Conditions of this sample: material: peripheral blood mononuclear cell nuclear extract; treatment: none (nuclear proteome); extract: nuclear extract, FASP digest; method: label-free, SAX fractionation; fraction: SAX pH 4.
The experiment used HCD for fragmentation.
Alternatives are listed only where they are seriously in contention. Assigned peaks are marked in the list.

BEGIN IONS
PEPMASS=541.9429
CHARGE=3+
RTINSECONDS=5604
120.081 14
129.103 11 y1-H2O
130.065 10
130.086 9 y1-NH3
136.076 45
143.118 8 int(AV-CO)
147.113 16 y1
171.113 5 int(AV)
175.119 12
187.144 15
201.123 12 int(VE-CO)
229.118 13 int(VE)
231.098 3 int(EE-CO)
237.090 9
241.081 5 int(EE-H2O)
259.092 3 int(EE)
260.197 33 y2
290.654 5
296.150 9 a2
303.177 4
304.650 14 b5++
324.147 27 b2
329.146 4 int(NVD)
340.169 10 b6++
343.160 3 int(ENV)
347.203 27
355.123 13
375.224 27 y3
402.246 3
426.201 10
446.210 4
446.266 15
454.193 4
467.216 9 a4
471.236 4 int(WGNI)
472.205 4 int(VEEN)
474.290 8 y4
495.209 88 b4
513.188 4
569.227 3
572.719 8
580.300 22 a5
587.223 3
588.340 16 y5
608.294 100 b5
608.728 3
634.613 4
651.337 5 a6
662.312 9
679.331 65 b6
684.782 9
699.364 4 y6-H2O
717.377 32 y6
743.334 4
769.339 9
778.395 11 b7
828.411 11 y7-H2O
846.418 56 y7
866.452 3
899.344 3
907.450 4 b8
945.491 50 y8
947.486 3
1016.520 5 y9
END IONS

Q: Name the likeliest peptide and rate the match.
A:
  HWGNIAVEENVDLK	0.99

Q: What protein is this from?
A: Dolichyl-diphosphooligosaccharide--protein glycosyltransferase subunit 1 (RPN1, P04843), residues 238 to 251.

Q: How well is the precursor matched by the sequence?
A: The mass error is +1.0 ppm, as the calculated m/z is 541.9424.

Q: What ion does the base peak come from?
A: What appears at m/z 608.294 is b5, namely the first 5 residues (HWGNI), charge 1+.